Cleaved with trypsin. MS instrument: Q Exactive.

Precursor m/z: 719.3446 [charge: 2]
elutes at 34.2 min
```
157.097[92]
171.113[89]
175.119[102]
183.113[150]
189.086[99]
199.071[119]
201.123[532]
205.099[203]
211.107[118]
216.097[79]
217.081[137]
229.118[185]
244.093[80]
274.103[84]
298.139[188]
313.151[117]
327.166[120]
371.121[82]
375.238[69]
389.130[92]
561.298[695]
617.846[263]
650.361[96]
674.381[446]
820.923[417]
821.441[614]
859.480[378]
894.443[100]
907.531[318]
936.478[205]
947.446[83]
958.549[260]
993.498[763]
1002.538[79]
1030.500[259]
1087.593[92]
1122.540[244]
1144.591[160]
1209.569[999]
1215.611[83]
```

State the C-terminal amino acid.
That is arginine (R).

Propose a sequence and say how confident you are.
{"EVSEGDFLGEVTR": "high"}

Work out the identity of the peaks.
175.119	y(1)
375.238	y(3)
561.298	y(5)
674.381	y(6)
936.478	y(8)
993.498	y(9)
1122.540	y(10)
1209.569	y(11)
229.118	b(2)
211.107	b(2)-H2O
298.139	b(3)-H2O
201.123	a(2)
171.113	internal-LG
189.086	internal-SE-CO
199.071	internal-SE-H2O
217.081	internal-SE
274.103	internal-SEG
389.130	internal-SEGD